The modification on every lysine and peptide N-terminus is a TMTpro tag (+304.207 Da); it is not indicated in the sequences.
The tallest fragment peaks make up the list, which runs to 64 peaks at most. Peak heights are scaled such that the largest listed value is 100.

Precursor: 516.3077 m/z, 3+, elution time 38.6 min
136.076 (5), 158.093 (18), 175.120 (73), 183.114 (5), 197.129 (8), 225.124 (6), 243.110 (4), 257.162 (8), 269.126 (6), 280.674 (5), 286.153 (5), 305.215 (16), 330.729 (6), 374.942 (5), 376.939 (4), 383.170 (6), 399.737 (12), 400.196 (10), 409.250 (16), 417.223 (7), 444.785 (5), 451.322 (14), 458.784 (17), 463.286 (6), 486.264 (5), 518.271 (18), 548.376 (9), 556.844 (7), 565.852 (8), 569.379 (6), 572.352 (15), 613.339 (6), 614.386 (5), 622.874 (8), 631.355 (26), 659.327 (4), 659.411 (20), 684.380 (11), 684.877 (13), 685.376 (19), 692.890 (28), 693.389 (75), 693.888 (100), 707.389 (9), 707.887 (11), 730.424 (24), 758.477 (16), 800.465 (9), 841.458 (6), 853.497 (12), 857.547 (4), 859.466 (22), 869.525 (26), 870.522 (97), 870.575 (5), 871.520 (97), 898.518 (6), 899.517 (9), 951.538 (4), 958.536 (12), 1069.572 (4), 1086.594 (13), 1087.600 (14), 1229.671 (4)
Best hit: RQVEVLTNQR
Conf.: 0.99
Not ruled out: n/a
Modifications: only the fixed ones
Calculated monoisotopic mass: 1545.8912 Da
Matched intensity: 33%
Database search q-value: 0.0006
Protein match: Desmin (Des, P31001)
Residues: 163-172
Assignments:
m/z 158.093: y1-NH3
m/z 175.120: y1
m/z 286.153: y2-NH3
m/z 305.215: tag ion
m/z 400.196: y3-NH3
m/z 409.250: b4++
m/z 417.223: y3
m/z 458.784: b5++
m/z 518.271: y4
m/z 556.844: b7-H2O++
m/z 565.852: b7++
m/z 572.352: b2-NH3
m/z 613.339: y5-H2O
m/z 622.874: b8++
m/z 631.355: y5
m/z 730.424: y6
m/z 800.465: b4-NH3
m/z 841.458: y7-H2O
m/z 859.466: y7
m/z 958.536: y8
m/z 1069.572: y9-NH3
m/z 1086.594: y9
m/z 1087.600: y9 iso1

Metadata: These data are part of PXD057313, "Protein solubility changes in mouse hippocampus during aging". Material from Mus musculus was analysed. The sample: run type: fraction series; material: hippocampus; fraction: 40. The peptides result from digestion with trypsin. Instrument = Orbitrap Exploris 480; fragmentation = HCD.